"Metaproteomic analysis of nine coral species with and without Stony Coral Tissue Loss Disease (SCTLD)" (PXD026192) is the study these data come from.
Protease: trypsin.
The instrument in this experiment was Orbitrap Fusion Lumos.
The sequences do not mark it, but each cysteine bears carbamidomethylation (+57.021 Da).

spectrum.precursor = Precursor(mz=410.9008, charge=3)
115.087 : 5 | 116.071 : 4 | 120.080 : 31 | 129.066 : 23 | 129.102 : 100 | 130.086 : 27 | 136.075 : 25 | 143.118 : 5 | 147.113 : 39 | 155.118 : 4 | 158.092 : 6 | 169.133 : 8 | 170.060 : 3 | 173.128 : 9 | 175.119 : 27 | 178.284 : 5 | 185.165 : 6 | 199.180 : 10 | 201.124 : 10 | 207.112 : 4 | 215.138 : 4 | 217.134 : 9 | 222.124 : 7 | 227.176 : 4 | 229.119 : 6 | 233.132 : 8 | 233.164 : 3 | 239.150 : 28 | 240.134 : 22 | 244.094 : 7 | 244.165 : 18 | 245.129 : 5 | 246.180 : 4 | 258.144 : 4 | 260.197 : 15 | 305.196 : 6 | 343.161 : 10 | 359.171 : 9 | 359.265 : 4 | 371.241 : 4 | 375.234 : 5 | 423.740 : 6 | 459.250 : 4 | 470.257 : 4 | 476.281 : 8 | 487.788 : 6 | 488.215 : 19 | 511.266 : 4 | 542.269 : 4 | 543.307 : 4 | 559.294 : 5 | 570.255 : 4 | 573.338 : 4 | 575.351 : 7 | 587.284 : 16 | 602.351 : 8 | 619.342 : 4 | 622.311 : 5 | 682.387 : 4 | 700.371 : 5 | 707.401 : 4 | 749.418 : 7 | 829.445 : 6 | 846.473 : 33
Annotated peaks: 129.102 y(1)-H2O | 147.113 y(1) | 846.473 y(7) | 120.080 imm. F | 130.086 y(1)-NH3 | 129.066 b(2) | 488.215 internal-PFNE | 587.284 internal-PFNEV | 260.197 y(2) | 343.161 internal-NEV | 359.171 internal-PFN | 602.351 y(5) | 749.418 y(6) | 487.788 y(8)^2 | 829.445 y(7)-NH3 | 423.740 y(7)^2 | 700.371 internal-PFNEVI | 359.265 y(3) | 543.307 y(9)-NH3^2
Possible peptides:
* GAQKPFNEVIK - 0.99
Formula: C56H91N15O16; Backbone bonds with an ion: 8 of 10; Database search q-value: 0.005; Neutral mass: 1229.681 Da